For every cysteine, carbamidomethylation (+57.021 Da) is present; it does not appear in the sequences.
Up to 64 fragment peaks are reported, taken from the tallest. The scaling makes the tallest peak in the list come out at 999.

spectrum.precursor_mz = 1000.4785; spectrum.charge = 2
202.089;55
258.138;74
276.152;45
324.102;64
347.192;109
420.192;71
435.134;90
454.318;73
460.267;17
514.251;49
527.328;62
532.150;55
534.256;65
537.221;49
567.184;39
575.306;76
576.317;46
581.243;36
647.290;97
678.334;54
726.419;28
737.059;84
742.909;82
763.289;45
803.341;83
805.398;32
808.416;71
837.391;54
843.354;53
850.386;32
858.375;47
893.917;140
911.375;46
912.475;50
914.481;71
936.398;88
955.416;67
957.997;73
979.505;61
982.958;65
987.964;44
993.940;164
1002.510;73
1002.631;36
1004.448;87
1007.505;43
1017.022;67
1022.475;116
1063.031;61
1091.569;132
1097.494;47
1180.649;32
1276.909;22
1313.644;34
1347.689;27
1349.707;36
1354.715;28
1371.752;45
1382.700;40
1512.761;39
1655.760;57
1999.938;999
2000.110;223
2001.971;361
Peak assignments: 276.15 y2+, 347.19 y3+, 575.31 y5+, 1091.57 y9+, 1347.69 y11+, 1022.48 b8+, 1004.45 b8-H2O+, 1999.94 precursor+
Matches:
* TIDCYQQLQQFDIAEK, 90%
Mods: only the fixed ones
Monoisotopic mass: 1998.9357 Da
Precursor mass error: +3.4 ppm
Intensity explained: 30%
Cleavages seen: 6 of 15
Measured neutral mass: 1998.942 Da
Order not fixed by the main ion series: T1-Y5, Q9-F11, D12-I13, E15-K16

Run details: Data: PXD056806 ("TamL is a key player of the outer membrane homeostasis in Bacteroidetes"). The sample under study is from Flavobacterium johnsoniae. Experimental condition: medium: CYE medium. The digestion used trypsin. Source instrument: timsTOF Pro.